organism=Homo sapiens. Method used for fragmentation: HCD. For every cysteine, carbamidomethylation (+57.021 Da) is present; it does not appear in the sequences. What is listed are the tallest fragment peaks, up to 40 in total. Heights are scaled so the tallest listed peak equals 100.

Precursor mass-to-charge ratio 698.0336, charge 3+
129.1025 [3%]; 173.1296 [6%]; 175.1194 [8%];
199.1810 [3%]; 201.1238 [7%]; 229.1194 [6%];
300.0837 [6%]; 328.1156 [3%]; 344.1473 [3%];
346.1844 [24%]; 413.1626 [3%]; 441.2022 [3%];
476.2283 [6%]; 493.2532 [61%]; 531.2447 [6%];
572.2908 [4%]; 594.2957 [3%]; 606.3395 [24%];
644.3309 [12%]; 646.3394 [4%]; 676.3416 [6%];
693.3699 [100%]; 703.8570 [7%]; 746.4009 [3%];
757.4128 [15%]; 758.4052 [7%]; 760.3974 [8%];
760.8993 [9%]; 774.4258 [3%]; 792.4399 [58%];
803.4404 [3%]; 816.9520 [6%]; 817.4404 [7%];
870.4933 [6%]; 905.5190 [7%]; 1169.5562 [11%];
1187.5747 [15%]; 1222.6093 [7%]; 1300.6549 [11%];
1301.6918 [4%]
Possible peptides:
1) GKETDLLLDDSLVSIFGNR, probability 99%
Mods: none; Monoisotopic mass: 2091.0848 Da; Backbone bonds with an ion: 11 of 18; Taxon: Homo sapiens; Observed mass: 2091.079 Da; Residues whose order the peaks leave open: G1-D5, D9-S11, G17-N18
Assigned peaks:
ion	m/z
SL-CO internal	173.1296
y1	175.1194
SL internal	201.1238
DL internal	229.1194
LDD internal	344.1473
y3	346.1844
y4-NH3	476.2283
y4	493.2532
b5	531.2447
b11(2+)	594.2957
y5	606.3395
b6	644.3309
y6-NH3	676.3416
y6	693.3699
b7	757.4128
y7-H2O	774.4258
y7	792.4399
b8	870.4933
y8	905.5190
b11	1187.5747
y11	1222.6093
b12	1300.6549